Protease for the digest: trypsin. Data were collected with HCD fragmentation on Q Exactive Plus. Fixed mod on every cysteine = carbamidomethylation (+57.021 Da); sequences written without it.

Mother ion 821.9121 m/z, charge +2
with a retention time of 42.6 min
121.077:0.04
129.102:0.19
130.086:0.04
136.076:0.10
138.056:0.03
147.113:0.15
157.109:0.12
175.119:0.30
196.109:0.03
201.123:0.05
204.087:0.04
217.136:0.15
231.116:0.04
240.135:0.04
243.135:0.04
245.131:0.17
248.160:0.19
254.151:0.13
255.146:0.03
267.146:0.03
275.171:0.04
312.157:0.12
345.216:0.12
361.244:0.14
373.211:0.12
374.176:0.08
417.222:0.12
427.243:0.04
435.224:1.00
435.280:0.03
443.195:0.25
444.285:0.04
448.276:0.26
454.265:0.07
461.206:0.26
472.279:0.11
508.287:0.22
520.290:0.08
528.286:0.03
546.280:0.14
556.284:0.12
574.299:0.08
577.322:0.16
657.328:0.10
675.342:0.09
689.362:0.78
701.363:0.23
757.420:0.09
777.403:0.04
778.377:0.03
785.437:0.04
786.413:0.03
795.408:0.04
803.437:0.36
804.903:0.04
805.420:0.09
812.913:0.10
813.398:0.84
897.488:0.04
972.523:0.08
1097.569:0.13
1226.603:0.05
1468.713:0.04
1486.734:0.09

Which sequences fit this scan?
RQQEELLAEENQR [near certain, 99%]

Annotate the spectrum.
175.12 y1, 417.22 y3, 972.52 y8, 1486.73 y12, 897.49 b7, 1097.57 b9, 1226.60 b10, 1468.71 b12, 157.11 y1-H2O, 812.91 p-H2O++, 813.40 p-NH3++

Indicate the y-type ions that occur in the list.
y1, y3, y8 and y12.

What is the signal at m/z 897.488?
m/z 897.488 is identified as b7, representing the first 7 residues (RQQEELL), charge 1+.

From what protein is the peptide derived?
Plectin (PLEC, Q15149), residues 2718 to 2730.